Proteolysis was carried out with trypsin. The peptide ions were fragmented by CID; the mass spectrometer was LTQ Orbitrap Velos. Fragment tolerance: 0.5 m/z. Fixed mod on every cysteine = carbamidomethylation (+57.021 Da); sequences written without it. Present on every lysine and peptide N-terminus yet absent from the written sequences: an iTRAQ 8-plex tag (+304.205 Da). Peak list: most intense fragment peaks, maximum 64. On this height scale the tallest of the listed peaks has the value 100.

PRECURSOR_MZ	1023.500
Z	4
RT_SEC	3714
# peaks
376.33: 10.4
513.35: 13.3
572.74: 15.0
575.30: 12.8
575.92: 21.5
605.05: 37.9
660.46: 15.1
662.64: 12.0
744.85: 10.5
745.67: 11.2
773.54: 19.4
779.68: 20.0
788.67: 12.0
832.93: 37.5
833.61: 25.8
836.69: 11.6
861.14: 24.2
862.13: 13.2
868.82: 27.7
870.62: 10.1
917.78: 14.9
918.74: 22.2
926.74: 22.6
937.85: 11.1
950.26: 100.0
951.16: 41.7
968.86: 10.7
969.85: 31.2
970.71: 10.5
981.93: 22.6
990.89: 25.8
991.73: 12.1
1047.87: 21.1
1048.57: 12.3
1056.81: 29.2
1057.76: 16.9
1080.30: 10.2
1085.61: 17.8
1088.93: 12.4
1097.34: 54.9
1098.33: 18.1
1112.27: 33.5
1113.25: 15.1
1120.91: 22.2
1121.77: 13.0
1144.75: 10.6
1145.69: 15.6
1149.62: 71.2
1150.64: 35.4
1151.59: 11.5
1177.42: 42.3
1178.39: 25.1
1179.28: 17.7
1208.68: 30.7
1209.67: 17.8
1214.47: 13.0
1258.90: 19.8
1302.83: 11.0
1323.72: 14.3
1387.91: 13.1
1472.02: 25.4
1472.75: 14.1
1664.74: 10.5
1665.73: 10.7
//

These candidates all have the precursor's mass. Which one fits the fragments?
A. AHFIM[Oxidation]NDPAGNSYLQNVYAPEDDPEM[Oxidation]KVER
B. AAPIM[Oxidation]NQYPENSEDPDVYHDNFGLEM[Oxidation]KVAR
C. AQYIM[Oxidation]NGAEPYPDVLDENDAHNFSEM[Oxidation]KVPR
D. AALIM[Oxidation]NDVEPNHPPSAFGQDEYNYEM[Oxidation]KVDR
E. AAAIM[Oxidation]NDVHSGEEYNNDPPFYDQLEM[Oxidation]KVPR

Answer: A
Ion matches (b and y): 31 for A, 7 for B, 3 for C, 11 for D and 5 for E.

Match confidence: 0.99
Peak assignments: {"376.33": "b1+", "513.35": "b2+", "575.30": "b7++", "605.05": "y7++", "660.46": "b3+", "662.64": "y8++", "744.85": "b11++", "773.54": "b4+", "788.67": "b12++", "832.93": "y11++", "868.82": "y19+++ or y12++", "926.74": "b14++", "950.26": "y13++", "1056.81": "y15++", "1097.34": "b17++", "1120.91": "y16++", "1144.75": "y27+++", "1149.62": "b7+", "1150.64": "b7+ isotope", "1177.42": "y17++", "1208.68": "y7+", "1209.67": "y7+ isotope", "1214.47": "b19++", "1258.90": "y18++", "1323.72": "y8+", "1387.91": "y21++", "1472.02": "y23++", "1664.74": "y11+", "1665.73": "y11+ isotope"}